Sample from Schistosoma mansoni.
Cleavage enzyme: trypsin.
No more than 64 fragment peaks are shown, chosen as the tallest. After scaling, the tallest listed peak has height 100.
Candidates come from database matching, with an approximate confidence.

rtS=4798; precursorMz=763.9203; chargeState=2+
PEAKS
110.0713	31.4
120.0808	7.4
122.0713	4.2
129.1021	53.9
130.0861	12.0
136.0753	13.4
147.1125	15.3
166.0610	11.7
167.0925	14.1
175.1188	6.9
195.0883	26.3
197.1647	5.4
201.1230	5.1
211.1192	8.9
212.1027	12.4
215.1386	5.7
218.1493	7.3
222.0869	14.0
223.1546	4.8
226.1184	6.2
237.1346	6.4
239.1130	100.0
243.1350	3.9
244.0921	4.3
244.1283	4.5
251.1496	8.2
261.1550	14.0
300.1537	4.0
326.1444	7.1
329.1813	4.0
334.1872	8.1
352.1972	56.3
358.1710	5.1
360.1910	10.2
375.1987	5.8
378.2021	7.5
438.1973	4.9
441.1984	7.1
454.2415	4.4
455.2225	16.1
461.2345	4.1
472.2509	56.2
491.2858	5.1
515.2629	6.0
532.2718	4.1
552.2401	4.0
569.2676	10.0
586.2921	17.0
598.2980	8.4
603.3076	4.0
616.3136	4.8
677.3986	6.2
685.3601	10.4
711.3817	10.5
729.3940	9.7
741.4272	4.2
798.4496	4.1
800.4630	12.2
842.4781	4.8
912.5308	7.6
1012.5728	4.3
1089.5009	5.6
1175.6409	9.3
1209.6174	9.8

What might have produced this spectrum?
  THLYTLIVNPNNK - very high, 99%

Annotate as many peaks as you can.
147.11 = y1, 261.16 = y2, 375.20 = y3, 472.25 = y4, 586.29 = y5, 685.36 = y6, 798.45 = y7, 1012.57 = y9, 1175.64 = y10, 239.11 = b2, 352.20 = b3, 515.26 = b4, 616.31 = b5, 729.39 = b6, 842.48 = b7, 129.10 = y1-H2O, 130.09 = y1-NH3, 244.13 = y2-NH3, 358.17 = y3-NH3, 454.24 = y4-H2O, 455.22 = y4-NH3, 569.27 = y5-NH3, 334.19 = b3-H2O, 598.30 = b5-H2O, 711.38 = b6-H2O, 211.12 = a2, 212.10 = int NP, 215.14 = int TL, 223.15 = int HL-CO, 251.15 = int HL, 326.14 = int NPN, 360.19 = int LYT-H2O, 378.20 = int LYT, 491.29 = int LYTL, 110.07 = imm. H, 136.08 = imm. Y

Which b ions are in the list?
b2, b3, b4, b5, b6 and b7.

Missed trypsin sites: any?
No site was missed.

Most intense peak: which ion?
It is b2 at m/z 239.1130: the first 2 residues (TH), charge 1+.